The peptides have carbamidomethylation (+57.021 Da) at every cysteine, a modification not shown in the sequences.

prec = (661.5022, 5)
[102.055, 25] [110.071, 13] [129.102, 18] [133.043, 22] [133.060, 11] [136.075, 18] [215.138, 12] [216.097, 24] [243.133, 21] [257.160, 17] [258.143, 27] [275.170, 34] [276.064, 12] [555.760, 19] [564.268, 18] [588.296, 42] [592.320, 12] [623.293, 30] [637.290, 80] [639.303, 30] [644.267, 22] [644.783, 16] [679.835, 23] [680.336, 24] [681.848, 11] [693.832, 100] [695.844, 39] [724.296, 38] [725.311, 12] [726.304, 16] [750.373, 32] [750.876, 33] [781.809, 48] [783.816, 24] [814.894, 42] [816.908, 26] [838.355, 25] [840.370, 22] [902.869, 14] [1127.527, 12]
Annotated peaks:
275.170 → y2 +QK
588.296 → y5 +PTD
1127.527 → y10
564.268 → y10(2+)
724.296 → y12(2+) +CC
781.809 → y13(2+) +D
838.355 → y14(2+) +L
902.869 → y15(2+) +E
216.097 → b2 +SQ
555.760 → b10(2+)
637.290 → b11(2+) +Y
693.832 → b12(2+) +I
750.373 → b13(2+) +L
814.894 → b14(2+) +E
129.102 → y1-H2O
257.160 → y2-H2O
258.143 → y2-NH3
215.138 → internal LE-CO
243.133 → internal LE
276.064 → internal DC
102.055 → immonium E
110.071 → immonium H
133.043 → immonium C(cam)
136.075 → immonium Y
750.876 → b13(2+) iso1
Sequences that fit:
1. SQKTDLHNEGYILELDCCSSLDHPTDQK | 90%
PTMs: only the fixed ones
Monoisotopic mass: 3302.4820 Da
Intensity explained: 70%
Bond coverage: 11 of 27
Neutral mass: 3302.475 Da

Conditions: Source organism: Homo sapiens. Sample details: extract: whole proteome; method: triplex SILAC (light/medium/heavy), basic reversed-phase fractionation, Q Exactive; silac mix: light lenalidomide 1 uM, medium lenalidomide 10 uM, heavy DMSO; fraction: 19. The peptides result from digestion with trypsin. Acquired with HCD fragmentation.